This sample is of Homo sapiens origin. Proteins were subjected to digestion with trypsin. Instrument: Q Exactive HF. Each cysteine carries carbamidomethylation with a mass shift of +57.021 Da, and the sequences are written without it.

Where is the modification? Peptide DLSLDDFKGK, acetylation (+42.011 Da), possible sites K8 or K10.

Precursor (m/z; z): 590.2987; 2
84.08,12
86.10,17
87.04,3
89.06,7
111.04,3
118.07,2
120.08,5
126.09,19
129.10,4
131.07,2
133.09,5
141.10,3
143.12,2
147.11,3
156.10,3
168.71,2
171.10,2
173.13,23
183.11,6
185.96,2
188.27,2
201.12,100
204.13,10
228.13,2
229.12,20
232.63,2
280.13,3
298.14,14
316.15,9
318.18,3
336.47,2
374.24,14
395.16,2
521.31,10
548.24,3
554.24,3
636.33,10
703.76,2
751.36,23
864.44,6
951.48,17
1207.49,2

The assignment to K8 agrees with y1 at 147.11 and y2 at 204.13, while the assignment to K10 does not. The modified residue is K8: DLSLDDFK(ac)GK.

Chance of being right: 0.99
Peak labels:
84.08: imm(K-NH3)
86.10: imm(L/I)
120.08: imm(F)
126.09: imm(K(ac)-NH3)
129.10: y1-H2O
143.12: imm(K(ac))
147.11: y1
201.12: a2
204.13: y2
228.13: int K(ac)G
229.12: b2
298.14: b3-H2O
316.15: b3
318.18: int FK(ac)
374.24: y3
521.31: y4
548.24: int DDFK(ac)
636.33: y5
751.36: y6
864.44: y7
951.48: y8